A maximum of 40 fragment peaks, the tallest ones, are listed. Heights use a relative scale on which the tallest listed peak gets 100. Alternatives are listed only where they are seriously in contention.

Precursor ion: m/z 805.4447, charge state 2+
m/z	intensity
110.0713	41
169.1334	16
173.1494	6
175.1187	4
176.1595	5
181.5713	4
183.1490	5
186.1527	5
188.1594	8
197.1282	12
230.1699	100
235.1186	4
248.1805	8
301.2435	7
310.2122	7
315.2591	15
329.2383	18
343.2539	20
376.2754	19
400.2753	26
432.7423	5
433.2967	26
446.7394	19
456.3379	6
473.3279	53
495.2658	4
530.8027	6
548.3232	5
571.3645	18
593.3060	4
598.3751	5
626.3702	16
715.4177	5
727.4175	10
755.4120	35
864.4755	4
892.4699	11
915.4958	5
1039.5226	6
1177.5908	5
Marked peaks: 376.28 -> y1 +K(tmt), 433.30 -> y2 +G, 548.32 -> y3 +D, 1039.52 -> y8, 343.25 -> b1 +(tmt)-L, 456.34 -> b2 +L, 571.36 -> b3 +D, 715.42 -> b5 +GS, 915.50 -> b7 +AE, 1177.59 -> b9 +FD, 315.26 -> a1, 230.17 -> tag ion
First choice: (tmt)-LLDGSAEFDGK(tmt)
Est. probability: 99%
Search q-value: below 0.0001 | Source protein: Immunoglobulin superfamily member 21 (Igsf21, Q7TNR6) | Position in protein: 385-395 | Organism: Mus musculus | Precursor neutral mass: 1608.875 Da

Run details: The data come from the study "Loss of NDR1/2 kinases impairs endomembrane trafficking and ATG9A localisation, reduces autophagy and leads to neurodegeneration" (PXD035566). The biological source of the sample is Mus musculus. Digest: trypsin. Tandem mass spectra were obtained on Orbitrap Eclipse by means of HCD fragmentation.